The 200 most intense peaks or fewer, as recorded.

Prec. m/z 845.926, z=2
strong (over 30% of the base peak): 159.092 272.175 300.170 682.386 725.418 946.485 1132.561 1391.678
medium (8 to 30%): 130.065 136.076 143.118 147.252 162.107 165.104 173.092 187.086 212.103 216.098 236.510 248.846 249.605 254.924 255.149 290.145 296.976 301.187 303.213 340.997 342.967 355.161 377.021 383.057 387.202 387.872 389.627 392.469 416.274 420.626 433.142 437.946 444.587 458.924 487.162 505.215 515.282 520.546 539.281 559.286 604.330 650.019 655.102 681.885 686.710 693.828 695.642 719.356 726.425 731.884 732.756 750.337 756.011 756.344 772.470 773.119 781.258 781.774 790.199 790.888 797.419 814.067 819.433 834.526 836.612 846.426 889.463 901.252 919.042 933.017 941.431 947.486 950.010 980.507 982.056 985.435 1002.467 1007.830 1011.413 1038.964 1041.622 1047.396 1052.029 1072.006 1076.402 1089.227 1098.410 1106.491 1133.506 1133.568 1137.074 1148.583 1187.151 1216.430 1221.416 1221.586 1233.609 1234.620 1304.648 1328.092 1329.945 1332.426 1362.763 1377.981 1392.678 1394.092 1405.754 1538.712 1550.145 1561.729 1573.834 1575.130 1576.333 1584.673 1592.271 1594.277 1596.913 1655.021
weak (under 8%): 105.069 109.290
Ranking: {"WLSATWGAVDEQTVK": "firm, 99%"}
Modified residues: none; Measured neutral mass: 1689.837 Da; Residues the ladder does not order: W1-L2, A8-V9, E11-K15
Peaks accounted for: a2 = 272.175, y9 = 946.485, imm(W) = 159.092, y10 = 1132.561, b2 = 300.170, y13 = 1391.678, b3 = 387.202, y13 iso1 = 1392.678, y9 iso1 = 947.486, b5 = 559.286, y6 = 719.356, y8 = 889.463, y5 = 604.330, y10 iso1 = 1133.568, y12 = 1304.648, y11 = 1233.609, y11 iso1 = 1234.620

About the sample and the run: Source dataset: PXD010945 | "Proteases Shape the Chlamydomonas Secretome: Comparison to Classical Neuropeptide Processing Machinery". Organism of origin: Chlamydomonas reinhardtii. Soluble mating secretome separated by SDS-PAGE, gel slices in-gel digested with trypsin; nanoUPLC C18 reversed-phase, 3-35% acetonitrile gradient, Orbitrap Fusion DDA; Mascot search. The protein sample was treated with trypsin for digestion. What were the spectra measured on? Orbitrap Fusion.